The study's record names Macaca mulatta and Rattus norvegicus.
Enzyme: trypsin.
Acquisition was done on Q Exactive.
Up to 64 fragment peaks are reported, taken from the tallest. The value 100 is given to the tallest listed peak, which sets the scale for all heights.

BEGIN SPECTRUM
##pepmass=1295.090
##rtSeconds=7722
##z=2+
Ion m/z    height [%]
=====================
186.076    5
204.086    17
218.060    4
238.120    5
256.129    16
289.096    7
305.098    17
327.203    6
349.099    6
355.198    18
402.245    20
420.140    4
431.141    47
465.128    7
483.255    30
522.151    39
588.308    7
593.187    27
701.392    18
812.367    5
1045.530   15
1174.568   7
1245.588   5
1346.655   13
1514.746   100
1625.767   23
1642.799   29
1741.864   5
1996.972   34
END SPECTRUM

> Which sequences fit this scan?
(+42.01)-MMC(+57.02)GAPSAVQPATAETQDIADQVR
Estimated confidence: 99%
Could also be: n/a

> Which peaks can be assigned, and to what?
{"218.060": "C(+57.02)G internal", "238.120": "APS-H2O internal", "256.129": "APS internal", "289.096": "C(+57.02)GA internal", "305.098": "b2", "349.099": "MC(+57.02)G internal", "355.198": "PSAV internal", "402.245": "y3", "465.128": "b3", "483.255": "PSAVQ internal", "522.151": "b4", "588.308": "y5", "593.187": "b5", "701.392": "y6", "1045.530": "y9", "1174.568": "y10", "1346.655": "y12", "1514.746": "y14", "1625.767": "y15-NH3", "1642.799": "y15", "1741.864": "y16", "1996.972": "y19"}

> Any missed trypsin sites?
None present.

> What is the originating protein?
Cystatin-B (CSTB, H9EXJ7, Macaca mulatta), residues 1 to 24.